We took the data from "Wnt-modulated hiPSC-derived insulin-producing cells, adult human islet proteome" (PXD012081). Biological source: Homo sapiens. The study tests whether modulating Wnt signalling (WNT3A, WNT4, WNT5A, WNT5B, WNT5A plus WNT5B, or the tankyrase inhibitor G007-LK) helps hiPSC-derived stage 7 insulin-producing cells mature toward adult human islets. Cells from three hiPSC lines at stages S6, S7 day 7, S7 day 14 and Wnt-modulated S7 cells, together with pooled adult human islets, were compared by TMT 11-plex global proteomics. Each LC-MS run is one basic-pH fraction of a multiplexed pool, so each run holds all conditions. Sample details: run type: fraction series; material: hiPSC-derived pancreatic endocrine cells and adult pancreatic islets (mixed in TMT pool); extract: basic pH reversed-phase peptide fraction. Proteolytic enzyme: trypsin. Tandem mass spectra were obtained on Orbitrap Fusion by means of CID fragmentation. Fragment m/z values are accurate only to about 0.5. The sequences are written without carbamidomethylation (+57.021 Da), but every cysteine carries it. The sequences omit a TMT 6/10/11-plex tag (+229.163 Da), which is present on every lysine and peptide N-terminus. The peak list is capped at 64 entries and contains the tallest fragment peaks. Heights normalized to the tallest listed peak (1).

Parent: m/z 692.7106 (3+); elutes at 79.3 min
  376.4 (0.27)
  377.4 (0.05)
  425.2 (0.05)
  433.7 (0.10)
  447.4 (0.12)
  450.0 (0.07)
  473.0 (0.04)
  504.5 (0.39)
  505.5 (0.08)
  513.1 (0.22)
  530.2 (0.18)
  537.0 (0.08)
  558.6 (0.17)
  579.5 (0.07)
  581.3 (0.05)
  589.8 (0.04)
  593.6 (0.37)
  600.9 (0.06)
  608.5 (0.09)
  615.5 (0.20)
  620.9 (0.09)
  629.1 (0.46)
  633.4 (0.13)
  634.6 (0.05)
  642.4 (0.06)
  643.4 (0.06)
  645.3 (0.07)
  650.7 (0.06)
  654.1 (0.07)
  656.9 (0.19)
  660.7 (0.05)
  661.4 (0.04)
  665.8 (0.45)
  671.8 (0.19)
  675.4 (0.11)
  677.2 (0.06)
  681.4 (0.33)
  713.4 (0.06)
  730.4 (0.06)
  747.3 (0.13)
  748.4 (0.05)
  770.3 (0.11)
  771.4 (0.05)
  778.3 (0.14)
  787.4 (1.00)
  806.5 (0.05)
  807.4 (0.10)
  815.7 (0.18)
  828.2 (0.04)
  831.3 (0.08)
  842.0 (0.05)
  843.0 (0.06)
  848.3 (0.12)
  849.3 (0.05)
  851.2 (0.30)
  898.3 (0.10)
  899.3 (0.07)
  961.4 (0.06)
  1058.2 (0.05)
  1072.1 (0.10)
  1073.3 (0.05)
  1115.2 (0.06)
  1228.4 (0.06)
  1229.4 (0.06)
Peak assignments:
y1 376.4
y2 447.4
y3 504.5
y4 633.4
y5 747.3
y6 848.3
y7 961.4
y9²⁺ 589.8
y10²⁺ 654.1
b4 642.4
b5 770.3
b6 898.3
b7²⁺ 530.2
b8²⁺ 558.6
b10²⁺ 665.8
b12²⁺ 787.4
b13²⁺ 815.7
b14²⁺ 851.2
y5-NH3 730.4
y1+i 377.4
y3+i 505.5
y4+i 634.6
y5+i 748.4
b5+i 771.4
y6+i 849.3
b6+i 899.3
Hits: {"ALDLQQCGLTNEGAK": "99%"}
Formula: C82[13C]8H152N22[15N]2O29S
Calculated mass: 2075.1087 Da
Share of listed intensity explained: 52%
Protein: Centrosomal protein of 78 kDa (CEP78, Q5JTW2)
Species: Homo sapiens
Neutral mass: 2075.110 Da
Order taken from the database: A1-L4